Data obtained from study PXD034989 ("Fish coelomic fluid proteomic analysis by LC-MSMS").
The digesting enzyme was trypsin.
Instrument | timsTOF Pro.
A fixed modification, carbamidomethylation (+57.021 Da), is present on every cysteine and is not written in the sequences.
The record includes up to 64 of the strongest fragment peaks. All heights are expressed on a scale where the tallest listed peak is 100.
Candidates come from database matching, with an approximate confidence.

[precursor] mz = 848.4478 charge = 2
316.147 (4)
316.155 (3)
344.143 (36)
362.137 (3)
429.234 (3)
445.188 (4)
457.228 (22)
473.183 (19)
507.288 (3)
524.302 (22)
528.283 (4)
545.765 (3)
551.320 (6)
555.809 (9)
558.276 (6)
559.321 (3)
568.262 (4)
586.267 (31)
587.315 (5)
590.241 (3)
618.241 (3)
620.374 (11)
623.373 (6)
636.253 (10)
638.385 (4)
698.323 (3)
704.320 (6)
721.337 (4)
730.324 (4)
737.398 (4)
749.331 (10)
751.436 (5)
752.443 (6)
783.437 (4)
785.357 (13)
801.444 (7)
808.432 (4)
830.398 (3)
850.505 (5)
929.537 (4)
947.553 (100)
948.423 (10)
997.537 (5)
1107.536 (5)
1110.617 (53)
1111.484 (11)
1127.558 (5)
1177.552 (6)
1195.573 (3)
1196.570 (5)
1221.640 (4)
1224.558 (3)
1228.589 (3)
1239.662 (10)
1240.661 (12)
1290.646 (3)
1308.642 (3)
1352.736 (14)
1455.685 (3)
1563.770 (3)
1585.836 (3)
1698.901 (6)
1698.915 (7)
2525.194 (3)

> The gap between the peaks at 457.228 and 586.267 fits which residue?
Peak-to-peak difference 129.039; matches glutamate (E), residue mass 129.043.

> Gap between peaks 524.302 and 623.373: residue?
Observed 99.071, residue mass 99.068, matched to valine (V).

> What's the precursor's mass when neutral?
1694.881 Da, which is the difference m/z − 1.00728 multiplied by 2.

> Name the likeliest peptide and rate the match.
{"DDILEYPVQVTIYK": "99%"}

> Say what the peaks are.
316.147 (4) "a3"
316.155 (3) "unassigned"
344.143 (36) "b3"
362.137 (3) "unassigned"
429.234 (3) "a4"
445.188 (4) "unassigned"
457.228 (22) "b4"
473.183 (19) "unassigned"
507.288 (3) "unassigned"
524.302 (22) "y4"
528.283 (4) "unassigned"
545.765 (3) "unassigned"
551.320 (6) "unassigned"
555.809 (9) "y9(2+)"
558.276 (6) "a5"
559.321 (3) "unassigned"
568.262 (4) "b5-18"
586.267 (31) "b5"
587.315 (5) "unassigned"
590.241 (3) "unassigned"
618.241 (3) "unassigned"
620.374 (11) "unassigned"
623.373 (6) "y5"
636.253 (10) "unassigned"
638.385 (4) "internal PVQVTI"
698.323 (3) "unassigned"
704.320 (6) "unassigned"
721.337 (4) "a6"
730.324 (4) "unassigned"
737.398 (4) "unassigned"
749.331 (10) "b6"
751.436 (5) "y6"
752.443 (6) "unassigned"
783.437 (4) "unassigned"
785.357 (13) "unassigned"
801.444 (7) "unassigned"
808.432 (4) "unassigned"
830.398 (3) "unassigned"
850.505 (5) "y7"
929.537 (4) "y8-18"
947.553 (100) "y8"
948.423 (10) "unassigned"
997.537 (5) "unassigned"
1107.536 (5) "unassigned"
1110.617 (53) "y9"
1111.484 (11) "unassigned"
1127.558 (5) "unassigned"
1177.552 (6) "unassigned"
1195.573 (3) "unassigned"
1196.570 (5) "unassigned"
1221.640 (4) "y10-18"
1224.558 (3) "unassigned"
1228.589 (3) "unassigned"
1239.662 (10) "y10"
1240.661 (12) "y10 13C"
1290.646 (3) "unassigned"
1308.642 (3) "unassigned"
1352.736 (14) "y11"
1455.685 (3) "unassigned"
1563.770 (3) "unassigned"
1585.836 (3) "unassigned"
1698.901 (6) "unassigned"
1698.915 (7) "unassigned"
2525.194 (3) "unassigned"

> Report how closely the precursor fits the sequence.
Theoretical m/z = 848.4456, thus error = +2.6 ppm.

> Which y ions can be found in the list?
y4, y5, y6, y7, y8, y9, y10 and y11.